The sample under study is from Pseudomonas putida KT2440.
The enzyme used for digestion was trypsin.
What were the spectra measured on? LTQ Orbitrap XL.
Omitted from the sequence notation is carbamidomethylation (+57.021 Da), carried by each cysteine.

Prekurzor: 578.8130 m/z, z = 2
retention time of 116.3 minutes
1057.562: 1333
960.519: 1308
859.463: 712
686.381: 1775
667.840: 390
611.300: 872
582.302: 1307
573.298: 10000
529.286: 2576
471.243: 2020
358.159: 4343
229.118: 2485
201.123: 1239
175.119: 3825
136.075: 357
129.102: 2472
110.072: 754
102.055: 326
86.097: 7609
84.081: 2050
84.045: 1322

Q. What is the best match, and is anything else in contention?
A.
1. LDELIPTEAR (confidence 0.99)

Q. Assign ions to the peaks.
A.
m/z 573.298: y(5)
m/z 86.097: immonium L/I
m/z 358.159: b(3)
m/z 175.119: y(1)
m/z 229.118: b(2)
m/z 471.243: b(4)
m/z 686.381: y(6)
m/z 84.045: immonium E-H2O
m/z 201.123: a(2)
m/z 102.055: immonium E

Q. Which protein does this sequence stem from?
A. Alcohol dehydrogenase, NAD(P)-dependent (yqhD, Q88K01), residues 22 to 31.